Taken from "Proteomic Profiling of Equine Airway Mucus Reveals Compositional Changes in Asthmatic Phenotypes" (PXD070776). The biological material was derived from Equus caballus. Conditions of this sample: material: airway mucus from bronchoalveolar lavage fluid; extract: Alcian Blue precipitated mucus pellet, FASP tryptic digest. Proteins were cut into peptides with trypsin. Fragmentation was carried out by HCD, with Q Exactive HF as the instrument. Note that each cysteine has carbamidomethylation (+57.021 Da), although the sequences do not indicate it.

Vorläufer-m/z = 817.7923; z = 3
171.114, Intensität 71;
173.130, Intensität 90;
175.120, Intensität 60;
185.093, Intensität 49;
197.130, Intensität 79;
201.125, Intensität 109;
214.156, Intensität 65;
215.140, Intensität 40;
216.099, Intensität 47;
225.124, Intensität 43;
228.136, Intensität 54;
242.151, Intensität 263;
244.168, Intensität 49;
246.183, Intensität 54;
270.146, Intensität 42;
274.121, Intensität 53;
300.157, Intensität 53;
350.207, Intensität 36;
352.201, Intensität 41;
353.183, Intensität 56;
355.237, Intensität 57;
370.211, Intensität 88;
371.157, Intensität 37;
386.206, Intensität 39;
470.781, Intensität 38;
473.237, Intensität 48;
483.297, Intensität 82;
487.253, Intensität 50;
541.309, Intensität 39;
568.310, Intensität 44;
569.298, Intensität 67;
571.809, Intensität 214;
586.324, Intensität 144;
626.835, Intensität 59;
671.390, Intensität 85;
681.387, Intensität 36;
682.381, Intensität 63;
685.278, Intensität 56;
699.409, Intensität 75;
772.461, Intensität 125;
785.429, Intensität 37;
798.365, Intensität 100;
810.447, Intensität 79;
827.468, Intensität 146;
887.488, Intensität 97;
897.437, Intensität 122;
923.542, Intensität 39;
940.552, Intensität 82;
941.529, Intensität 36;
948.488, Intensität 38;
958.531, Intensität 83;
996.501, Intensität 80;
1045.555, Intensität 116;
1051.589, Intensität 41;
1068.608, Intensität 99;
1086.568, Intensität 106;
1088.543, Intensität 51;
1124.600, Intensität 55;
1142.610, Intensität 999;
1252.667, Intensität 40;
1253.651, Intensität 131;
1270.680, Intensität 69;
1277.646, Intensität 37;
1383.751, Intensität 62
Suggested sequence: VTSANILQLQIQPSADGQELVVK - 99%
Modifications: none
Calculated monoisotopic mass: 2450.3381 Da
Mass error: +6.9 ppm
Share of listed intensity explained: 72%
Observed mass: 2450.355 Da
Residues the ladder does not order: V1-T2, S3-N5, G17-L20, V22-K23
Fragment ions:
ion	m/z
y_2	246.183
y_3++	173.130
y_7	772.461
y_8	887.488
y_9	958.531
y_10	1045.555
y_11	1142.610
y_11++	571.809
y_12	1270.680
y_13	1383.751
b_2	201.125
b_5	473.237
b_6	586.324
b_7	699.409
b_8	827.468
b_9	940.552
b_10	1068.608
y_11-H2O	1124.600
y_12-H2O	1252.667
y_12-NH3	1253.651
y_12-H2O++	626.835
b_3-H2O	270.146
b_6-H2O	568.310
b_6-NH3	569.298
b_7-NH3	682.381
b_8-NH3	810.447
b_10-NH3	1051.589
int(PS)	185.093
int(LQ-CO)	214.156
int(NI)	228.136
int(LQ)	242.151
int(ILQ)	355.237
int(QLQ)	370.211
int(PSAD)	371.157
int(SANI)	386.206
int(LQLQ)	483.297